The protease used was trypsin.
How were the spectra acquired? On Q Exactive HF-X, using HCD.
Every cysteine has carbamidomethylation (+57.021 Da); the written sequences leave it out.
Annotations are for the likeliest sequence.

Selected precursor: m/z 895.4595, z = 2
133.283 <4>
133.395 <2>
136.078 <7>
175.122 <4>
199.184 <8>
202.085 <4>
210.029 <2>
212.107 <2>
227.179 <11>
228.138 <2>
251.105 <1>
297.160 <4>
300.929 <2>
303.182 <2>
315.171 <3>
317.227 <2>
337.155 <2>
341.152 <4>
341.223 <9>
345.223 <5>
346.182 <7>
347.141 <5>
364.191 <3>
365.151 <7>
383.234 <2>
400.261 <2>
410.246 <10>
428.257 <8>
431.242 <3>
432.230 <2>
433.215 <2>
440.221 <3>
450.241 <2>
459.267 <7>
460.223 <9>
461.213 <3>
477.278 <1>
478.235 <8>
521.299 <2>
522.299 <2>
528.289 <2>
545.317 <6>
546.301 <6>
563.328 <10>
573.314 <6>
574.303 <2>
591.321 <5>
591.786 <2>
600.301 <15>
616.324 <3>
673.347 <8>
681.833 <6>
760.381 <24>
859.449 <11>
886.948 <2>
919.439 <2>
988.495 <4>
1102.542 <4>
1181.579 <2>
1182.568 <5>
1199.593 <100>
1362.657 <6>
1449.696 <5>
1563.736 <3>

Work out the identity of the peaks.
175.122 [y1 +R] | 303.182 [y2 +Q] | 431.242 [y3 +Q] | 616.324 [y5 +GQ] | 673.347 [y6 +G] | 760.381 [y7 +S] | 859.449 [y8 +V] | 988.495 [y9 +E] | 1102.542 [y10 +N] | 1199.593 [y11 +P] | 600.301 [y11++] | 1362.657 [y12 +Y] | 681.833 [y12++] | 1449.696 [y13 +S] | 1563.736 [y14 +N] | 227.179 [b2 +IL] | 341.223 [b3 +N] | 428.257 [b4 +S] | 591.321 [b5 +Y] | 1181.579 [y11-H2O] | 1182.568 [y11-NH3] | 591.786 [y11-NH3++] | 410.246 [b4-H2O] | 573.314 [b5-H2O] | 199.184 [a2] | 400.261 [a4] | 563.328 [a5] | 886.948 [prec-NH3++] | 202.085 [internal-NS] | 212.107 [internal-PN] | 228.138 [internal-LN] | 251.105 [internal-SY] | 297.160 [internal-LNS-H2O] | 315.171 [internal-LNS] | 341.152 [internal-PNE] | 347.141 [internal-NSY-H2O] | 365.151 [internal-NSY] | 440.221 [internal-PNEV] | 478.235 [internal-LNSY] | 136.078 [imm. Y]

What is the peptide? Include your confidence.
ILNSYPNEVSGGQQQR (high, 99%)

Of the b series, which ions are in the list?
b2, b3, b4 and b5.

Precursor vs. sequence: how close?
Error in ppm: +16.2 (calculated m/z 895.4450).

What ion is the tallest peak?
Peak at m/z 1199.593, assigned y11: the last 11 residues (PNEVSGGQQQR), charge 1+.